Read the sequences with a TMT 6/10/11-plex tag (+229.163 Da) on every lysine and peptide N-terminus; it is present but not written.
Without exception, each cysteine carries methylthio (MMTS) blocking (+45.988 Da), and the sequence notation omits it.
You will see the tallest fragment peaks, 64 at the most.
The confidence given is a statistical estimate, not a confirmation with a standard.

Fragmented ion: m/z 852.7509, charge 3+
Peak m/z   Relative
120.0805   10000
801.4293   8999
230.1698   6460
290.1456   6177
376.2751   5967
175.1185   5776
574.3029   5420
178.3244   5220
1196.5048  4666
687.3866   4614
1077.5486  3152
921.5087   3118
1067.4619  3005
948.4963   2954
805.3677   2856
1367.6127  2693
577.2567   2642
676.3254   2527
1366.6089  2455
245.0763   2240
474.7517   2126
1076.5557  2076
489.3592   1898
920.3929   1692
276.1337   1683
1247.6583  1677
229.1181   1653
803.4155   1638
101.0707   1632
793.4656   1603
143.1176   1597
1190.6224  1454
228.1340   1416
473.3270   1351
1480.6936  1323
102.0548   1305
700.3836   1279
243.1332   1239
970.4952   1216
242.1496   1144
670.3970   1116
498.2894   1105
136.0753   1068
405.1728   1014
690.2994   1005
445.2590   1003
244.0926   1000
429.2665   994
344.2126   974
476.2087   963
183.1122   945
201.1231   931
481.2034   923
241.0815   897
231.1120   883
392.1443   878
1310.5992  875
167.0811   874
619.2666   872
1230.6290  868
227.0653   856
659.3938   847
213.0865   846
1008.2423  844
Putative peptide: NTEINFQ[+0.9840]LGIEFDEVTADDR (65%); or NTEINFQLGIEFDEVTADDR as its M+1 isotope (20%)
The 1 Da shift has two readings: isotope or deamidation.
Species: Mus musculus
Precursor neutral mass: 2555.231 Da
Interpreted peaks (best match): imm. E at 102.0548, imm. F at 120.0805, y1 at 175.1185, internal VT-H2O at 183.1122, internal VT at 201.1231, internal DE-H2O at 227.0653, internal IN at 228.1340, internal EV at 229.1181, tag ion at 230.1698, internal EI at 243.1332, internal DE at 245.0763, y2 at 290.1456, b1 at 344.2126, internal EFD at 392.1443, y3 at 405.1728, b2 at 445.2590, y4 at 476.2087, b3 at 574.3029, y5 at 577.2567, a4 at 659.3938, y6 at 676.3254, b4 at 687.3866, b5 at 801.4293, y7 at 805.3677, y8 at 920.3929, b6 at 948.4963, y9 at 1067.4619, b7 at 1077.5486, b8 at 1190.6224, y10 at 1196.5048, b9-NH3 at 1230.6290, y12 at 1366.6089, y12 isotope at 1367.6127

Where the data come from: The sample analysed here came from Mus musculus. Proteins were digested with trypsin. Spectrometer: Orbitrap Fusion Lumos.